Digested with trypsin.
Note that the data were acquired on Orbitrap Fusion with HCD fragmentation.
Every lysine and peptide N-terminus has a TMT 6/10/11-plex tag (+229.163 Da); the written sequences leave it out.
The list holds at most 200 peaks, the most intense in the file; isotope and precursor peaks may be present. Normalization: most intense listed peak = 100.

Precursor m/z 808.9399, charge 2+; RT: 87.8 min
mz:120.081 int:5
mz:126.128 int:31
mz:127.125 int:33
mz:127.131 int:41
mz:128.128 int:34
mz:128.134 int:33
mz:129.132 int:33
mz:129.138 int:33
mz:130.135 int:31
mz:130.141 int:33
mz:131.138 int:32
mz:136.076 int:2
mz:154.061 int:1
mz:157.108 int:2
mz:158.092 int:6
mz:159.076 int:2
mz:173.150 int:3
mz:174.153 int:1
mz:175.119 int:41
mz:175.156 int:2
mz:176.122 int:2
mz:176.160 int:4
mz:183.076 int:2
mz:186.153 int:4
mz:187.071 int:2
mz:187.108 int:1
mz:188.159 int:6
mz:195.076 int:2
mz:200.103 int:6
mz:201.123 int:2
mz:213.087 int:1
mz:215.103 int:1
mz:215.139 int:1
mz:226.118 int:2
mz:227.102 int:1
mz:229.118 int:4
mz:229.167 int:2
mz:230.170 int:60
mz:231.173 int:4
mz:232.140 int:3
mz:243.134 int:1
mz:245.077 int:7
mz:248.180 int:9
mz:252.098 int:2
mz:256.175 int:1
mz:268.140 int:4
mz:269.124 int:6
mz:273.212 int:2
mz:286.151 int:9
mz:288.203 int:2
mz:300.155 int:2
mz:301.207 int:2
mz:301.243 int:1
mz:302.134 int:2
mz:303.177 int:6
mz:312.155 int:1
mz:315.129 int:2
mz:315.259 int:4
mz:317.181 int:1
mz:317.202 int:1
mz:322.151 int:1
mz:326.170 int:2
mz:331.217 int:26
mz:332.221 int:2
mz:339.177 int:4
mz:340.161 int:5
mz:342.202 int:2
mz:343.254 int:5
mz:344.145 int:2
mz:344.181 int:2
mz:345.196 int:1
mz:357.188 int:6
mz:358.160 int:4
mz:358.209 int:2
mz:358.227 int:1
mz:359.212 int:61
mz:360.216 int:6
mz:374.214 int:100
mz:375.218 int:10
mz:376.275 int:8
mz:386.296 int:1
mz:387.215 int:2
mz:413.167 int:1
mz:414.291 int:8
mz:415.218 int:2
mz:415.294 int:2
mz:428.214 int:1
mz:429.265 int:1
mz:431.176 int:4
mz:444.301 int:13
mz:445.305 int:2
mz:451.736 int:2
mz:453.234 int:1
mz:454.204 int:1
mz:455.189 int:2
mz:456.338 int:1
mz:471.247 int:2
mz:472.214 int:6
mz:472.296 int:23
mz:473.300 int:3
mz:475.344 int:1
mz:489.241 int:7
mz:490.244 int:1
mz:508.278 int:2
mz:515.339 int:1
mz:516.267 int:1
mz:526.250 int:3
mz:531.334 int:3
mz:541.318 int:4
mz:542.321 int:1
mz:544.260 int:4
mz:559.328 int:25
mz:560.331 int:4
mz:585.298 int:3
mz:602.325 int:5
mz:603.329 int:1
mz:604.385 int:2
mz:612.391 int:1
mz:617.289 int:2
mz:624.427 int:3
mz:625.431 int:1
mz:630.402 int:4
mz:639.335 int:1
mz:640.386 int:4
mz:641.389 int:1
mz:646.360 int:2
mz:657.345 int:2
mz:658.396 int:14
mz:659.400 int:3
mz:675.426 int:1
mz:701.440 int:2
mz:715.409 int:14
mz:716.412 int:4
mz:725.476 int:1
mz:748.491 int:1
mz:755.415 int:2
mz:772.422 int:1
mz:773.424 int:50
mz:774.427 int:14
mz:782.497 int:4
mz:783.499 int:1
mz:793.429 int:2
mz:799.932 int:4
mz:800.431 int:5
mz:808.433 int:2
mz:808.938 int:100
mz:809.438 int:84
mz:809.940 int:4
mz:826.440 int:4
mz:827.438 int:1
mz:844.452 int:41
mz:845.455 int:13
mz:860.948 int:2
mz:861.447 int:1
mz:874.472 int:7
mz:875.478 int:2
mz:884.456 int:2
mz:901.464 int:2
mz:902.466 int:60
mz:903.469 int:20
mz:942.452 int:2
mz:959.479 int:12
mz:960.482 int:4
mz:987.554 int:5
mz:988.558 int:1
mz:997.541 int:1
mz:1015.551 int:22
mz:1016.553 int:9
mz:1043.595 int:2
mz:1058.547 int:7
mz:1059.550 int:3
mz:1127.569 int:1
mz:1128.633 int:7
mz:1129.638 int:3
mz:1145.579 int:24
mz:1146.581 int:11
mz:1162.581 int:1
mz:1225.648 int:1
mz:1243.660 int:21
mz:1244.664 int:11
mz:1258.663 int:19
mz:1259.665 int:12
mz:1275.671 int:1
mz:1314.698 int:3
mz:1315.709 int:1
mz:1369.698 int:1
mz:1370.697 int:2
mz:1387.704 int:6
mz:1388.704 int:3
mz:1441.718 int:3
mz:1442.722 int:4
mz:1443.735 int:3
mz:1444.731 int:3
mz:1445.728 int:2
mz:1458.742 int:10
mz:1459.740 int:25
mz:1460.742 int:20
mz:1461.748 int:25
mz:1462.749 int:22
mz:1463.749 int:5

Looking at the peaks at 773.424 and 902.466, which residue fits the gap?
The step is 129.042; glutamate (E) has residue mass 129.043 and matches it.

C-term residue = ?
R = arginine.

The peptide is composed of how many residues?
The peptide has 12 residues.

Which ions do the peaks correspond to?
175.119 y1 | 303.177 y2 | 374.214 y3 | 489.241 y4 | 602.325 y5 | 715.409 y6 | 358.209 y6^2+ | 844.452 y7 | 959.479 y8 | 1058.547 y9 | 1145.579 y10 | 1258.663 y11 | 359.212 b1 | 472.296 b2 | 559.328 b3 | 658.396 b4 | 773.424 b5 | 902.466 b6 | 1015.551 b7 | 1128.633 b8 | 1243.660 b9 | 1314.698 b10 | 157.108 y1-18 | 158.092 y1-17 | 286.151 y2-17 | 357.188 y3-17 | 472.214 y4-17 | 585.298 y5-17 | 826.440 y7-18 | 942.452 y8-17 | 1127.569 y10-18 | 541.318 b3-18 | 640.386 b4-18 | 755.415 b5-18 | 884.456 b6-18 | 997.541 b7-18 | 1225.648 b9-18 | 331.217 a1 | 444.301 a2 | 531.334 a3 | 630.402 a4 | 874.472 a6 | 987.554 a7 | 799.932 prec-18^2+ | 800.431 prec-17^2+ | 808.938 prec^2+ | 159.076 internal DA-28 | 187.071 internal DA | 187.108 internal SV | 200.103 internal AQ | 201.123 internal IS | 215.103 internal VD | 215.139 internal EI-28 | 229.118 internal LD | 243.134 internal EI | 245.077 internal DE | 300.155 internal LDA | 302.134 internal SVD | 315.129 internal DAQ | 342.202 internal ILD | 344.145 internal VDE | 358.160 internal DEI | 415.218 internal ISVD | 428.214 internal LDAQ | 431.176 internal SVDE | 471.247 internal DEIL | 230.170 intact tag | 126.128 reporter | 127.125 reporter | 127.131 reporter | 128.128 reporter | 128.134 reporter | 129.132 reporter | 129.138 reporter | 130.135 reporter | 130.141 reporter | 131.138 reporter | 176.122 y1 iso1 | 231.173 intact tag iso1 | 332.221 a1 iso1 | 360.216 b1 iso1 | 375.218 y3 iso1 | 445.305 a2 iso1 | 473.300 b2 iso1 | 490.244 y4 iso1 | 542.321 b3-18 iso1 | 560.331 b3 iso1 | 603.329 y5 iso1 | 641.389 b4-18 iso1 | 659.400 b4 iso1 | 716.412 y6 iso1 | 774.427 b5 iso1 | 809.438 prec^2+ iso1 | 809.940 prec^2+ iso2 | 827.438 y7-18 iso1 | 845.455 y7 iso1 | 875.478 a6 iso1 | 903.469 b6 iso1 | 960.482 y8 iso1 | 988.558 a7 iso1 | 1016.553 b7 iso1 | 1059.550 y9 iso1 | 1129.638 b8 iso1 | 1146.581 y10 iso1 | 1244.664 b9 iso1 | 1259.665 y11 iso1 | 1315.709 b10 iso1

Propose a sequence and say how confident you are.
EISVDEILDAQR (high)

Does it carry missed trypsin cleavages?
None were missed.

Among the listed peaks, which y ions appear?
y1, y2, y3, y4, y5, y6, y7, y8, y9, y10 and y11.

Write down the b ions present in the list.
b1, b2, b3, b4, b5, b6, b7, b8, b9 and b10.

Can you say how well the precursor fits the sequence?
Theoretical m/z 808.9383; mass error +2.0 ppm.